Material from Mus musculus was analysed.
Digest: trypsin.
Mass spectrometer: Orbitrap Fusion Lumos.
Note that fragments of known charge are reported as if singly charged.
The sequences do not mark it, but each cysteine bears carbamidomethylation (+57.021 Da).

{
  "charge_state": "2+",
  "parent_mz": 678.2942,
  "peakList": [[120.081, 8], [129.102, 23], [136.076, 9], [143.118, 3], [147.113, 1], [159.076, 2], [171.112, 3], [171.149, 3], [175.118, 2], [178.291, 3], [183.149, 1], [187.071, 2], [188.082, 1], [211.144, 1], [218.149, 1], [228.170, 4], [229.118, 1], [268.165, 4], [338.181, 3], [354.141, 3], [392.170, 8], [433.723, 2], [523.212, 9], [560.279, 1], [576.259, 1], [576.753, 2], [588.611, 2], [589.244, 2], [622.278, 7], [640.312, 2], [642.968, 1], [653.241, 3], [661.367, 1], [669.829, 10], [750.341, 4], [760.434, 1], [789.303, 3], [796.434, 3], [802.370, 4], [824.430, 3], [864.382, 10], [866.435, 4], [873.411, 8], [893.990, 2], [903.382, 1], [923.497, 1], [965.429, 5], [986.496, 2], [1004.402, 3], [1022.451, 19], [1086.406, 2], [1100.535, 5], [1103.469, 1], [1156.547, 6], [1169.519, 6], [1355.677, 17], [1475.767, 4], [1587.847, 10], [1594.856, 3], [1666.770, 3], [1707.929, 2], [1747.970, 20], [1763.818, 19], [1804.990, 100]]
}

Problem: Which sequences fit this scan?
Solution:
- DAFGTNQVMGCR 0.99

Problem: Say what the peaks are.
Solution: 175.118 is y1; 392.170 is y3; 523.212 is y4; 622.278 is y5; 750.341 is y6; 864.382 is y7; 965.429 is y8; 1022.451 is y9; 1169.519 is y10; 187.071 is b2; 576.259 is y10-H2O²⁺; 576.753 is y10-NH3²⁺; 159.076 is a2; 120.081 is imm F

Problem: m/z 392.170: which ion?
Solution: Identity of m/z 392.170: y3 - the last 3 residues (GCR), charge 1+.

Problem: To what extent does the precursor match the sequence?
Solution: Referenced to the computed m/z of 678.2952, the error is -1.4 ppm.

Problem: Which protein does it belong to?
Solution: E3 ubiquitin-protein ligase CBL-B (Cblb, Q3TTA7), residues 596 to 607.